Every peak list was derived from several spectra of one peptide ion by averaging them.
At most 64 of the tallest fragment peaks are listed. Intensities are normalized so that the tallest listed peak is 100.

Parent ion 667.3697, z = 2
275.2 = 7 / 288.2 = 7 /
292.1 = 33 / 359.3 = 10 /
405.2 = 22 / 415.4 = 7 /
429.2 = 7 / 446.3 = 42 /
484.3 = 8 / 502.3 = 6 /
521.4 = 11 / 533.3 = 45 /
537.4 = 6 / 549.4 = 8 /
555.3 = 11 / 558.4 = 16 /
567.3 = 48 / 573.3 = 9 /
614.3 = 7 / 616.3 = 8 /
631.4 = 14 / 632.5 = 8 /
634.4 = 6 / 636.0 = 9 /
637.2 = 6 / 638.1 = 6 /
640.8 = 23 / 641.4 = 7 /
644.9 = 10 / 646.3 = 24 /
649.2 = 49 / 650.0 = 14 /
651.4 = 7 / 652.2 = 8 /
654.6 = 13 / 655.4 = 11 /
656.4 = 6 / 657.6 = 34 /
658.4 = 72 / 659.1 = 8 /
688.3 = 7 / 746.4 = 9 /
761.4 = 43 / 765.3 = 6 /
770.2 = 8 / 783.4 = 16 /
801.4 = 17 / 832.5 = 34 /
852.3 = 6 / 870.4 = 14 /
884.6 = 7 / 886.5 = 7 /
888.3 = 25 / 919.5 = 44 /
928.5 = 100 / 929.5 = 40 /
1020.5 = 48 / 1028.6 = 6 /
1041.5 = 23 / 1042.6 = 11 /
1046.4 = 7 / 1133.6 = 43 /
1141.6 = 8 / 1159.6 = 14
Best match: TVLTSADISSALR
Chance of being right: 0.99
Formula: C56H100N16O21
From protein: SAGA complex/transcription factor TFIID complex subunit Taf6 (taf6, O74462)
Location: 56-68
Taxon: Schizosaccharomyces pombe
Order taken from the database: T1-V2
Peak assignments:
y2 288.2
y3 359.3
b4 415.4
y4-NH3 429.2
y4 446.3
b5-H2O 484.3
b5 502.3
y5 533.3
b6-H2O 555.3
y11-H2O 2+ 558.4
y11 2+ 567.3
b6 573.3
y6 646.3
parent-H2O 2+ 658.4
b7 688.3
y7 761.4
b8-H2O 783.4
b8 801.4
y8 832.5
b9-H2O 870.4
y9 919.5
y10 1020.5
b11-H2O 1028.6
b11 1046.4
y11 1133.6
b12-H2O 1141.6
b12 1159.6

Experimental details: The sample derives from Schizosaccharomyces pombe. Ions fragmented via CID. Fragment m/z values are accurate only to about 0.5.